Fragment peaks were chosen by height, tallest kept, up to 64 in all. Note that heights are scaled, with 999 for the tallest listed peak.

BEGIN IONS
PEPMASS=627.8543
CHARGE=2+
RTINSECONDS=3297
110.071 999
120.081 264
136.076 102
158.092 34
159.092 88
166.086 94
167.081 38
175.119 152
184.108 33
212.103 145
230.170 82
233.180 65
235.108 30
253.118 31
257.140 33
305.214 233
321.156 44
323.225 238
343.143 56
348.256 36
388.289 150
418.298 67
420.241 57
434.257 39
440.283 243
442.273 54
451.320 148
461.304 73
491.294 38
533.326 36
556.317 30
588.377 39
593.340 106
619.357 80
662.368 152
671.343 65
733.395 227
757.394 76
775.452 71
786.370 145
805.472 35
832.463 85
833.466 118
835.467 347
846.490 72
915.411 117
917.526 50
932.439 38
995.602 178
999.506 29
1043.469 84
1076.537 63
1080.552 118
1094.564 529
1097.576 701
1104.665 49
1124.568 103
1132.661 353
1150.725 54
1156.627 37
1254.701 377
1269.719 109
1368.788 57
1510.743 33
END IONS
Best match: [+304.2071]-DIEIAAYR
ID confidence: highly likely, 85%
Could also be: none close
Mods: a TMTpro tag on the N-terminus | Monoisotopic mass: 1253.6940 Da | Bonds covered: 7 of 7 | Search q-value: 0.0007 | Neutral mass: 1253.694 Da | Order not shown by the fragments: none
Interpreted peaks:
ion	m/z
precursor	1254.701
y7	835.467
intact tag	305.214
y1	175.119
b3	662.368
y5	593.340
immonium Y	136.076
b5	846.490
b4	775.452
b1	420.241
b6	917.526
y2-NH3	321.156
b2	533.326
y1-NH3	158.092

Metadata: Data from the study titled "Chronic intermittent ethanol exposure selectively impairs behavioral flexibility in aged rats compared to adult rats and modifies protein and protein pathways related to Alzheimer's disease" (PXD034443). Taxon: Rattus norvegicus. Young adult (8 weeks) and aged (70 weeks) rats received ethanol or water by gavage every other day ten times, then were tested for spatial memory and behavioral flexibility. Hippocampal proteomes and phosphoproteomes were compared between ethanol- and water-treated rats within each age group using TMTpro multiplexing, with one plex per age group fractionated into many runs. The sample: material: hippocampus; time: aged (70 weeks old at start); tmt mix: ethanol gavage and water gavage rats; fraction: 18. Digestion was done with trypsin. The data come from Q Exactive HF.